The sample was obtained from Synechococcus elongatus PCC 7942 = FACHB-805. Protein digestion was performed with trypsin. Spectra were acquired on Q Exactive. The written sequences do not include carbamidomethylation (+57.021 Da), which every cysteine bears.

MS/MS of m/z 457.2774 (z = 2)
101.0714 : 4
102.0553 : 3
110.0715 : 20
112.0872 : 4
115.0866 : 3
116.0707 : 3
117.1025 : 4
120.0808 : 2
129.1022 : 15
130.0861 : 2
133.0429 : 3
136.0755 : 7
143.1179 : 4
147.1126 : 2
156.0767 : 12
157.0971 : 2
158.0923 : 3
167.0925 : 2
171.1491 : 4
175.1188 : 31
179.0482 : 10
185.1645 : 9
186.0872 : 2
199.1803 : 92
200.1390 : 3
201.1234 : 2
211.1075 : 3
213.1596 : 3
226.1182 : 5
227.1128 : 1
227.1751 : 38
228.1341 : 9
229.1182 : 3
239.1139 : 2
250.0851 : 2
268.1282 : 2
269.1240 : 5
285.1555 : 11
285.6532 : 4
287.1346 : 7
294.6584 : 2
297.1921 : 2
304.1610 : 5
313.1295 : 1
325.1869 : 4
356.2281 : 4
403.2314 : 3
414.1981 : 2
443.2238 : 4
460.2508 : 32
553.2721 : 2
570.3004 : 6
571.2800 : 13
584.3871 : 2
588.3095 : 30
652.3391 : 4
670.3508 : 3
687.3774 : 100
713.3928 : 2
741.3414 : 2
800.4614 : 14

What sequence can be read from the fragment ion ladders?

With m/z 457.2774 and charge 2+, the precursor has a neutral mass of 912.540 Da.

Stepping through the y ions from the C-terminus, beginning from water plus a proton (19.018):
y1 175.1188: +156.1010 = R
y2 304.1610: +129.0422 = E
y3 403.2314: +99.0704 = V
y4 460.2508: +57.0194 = G
y5 588.3095: +128.0587 = Q
y6 687.3774: +99.0679 = V
y7 800.4614: +113.0840 = L/I
Whole peptide (MH+) minus the last y ion: 113.09 = L/I

It matches IIVQGVER, which is 912.539 Da by calculation. The steps do not tell L from I, so the letters chosen there are not shown by the ladders.

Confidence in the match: secure, 99%
Interpreted peaks: 101.0714 -> Q immonium, 102.0553 -> E immonium, 112.0872 -> R-NH3 immonium, 129.1022 -> internal GV-CO, 157.0971 -> internal GV, 158.0923 -> y1-NH3, 175.1188 -> y1, 185.1645 -> internal IV-CO, 186.0872 -> internal QG, 199.1803 -> a2, 200.1390 -> internal VQ-CO, 201.1234 -> internal VE-CO, 211.1075 -> internal VE-H2O, 213.1596 -> internal IV, 227.1751 -> b2, 228.1341 -> internal VQ, 229.1182 -> internal VE, 285.1555 -> internal VQG, 285.6532 -> y5-H2O 2+, 287.1346 -> y2-NH3, 294.6584 -> y5 2+, 304.1610 -> y2, 403.2314 -> y3, 414.1981 -> internal QGVE, 443.2238 -> y4-NH3, 460.2508 -> y4, 570.3004 -> y5-H2O, 571.2800 -> y5-NH3, 588.3095 -> y5, 670.3508 -> y6-NH3, 687.3774 -> y6, 800.4614 -> y7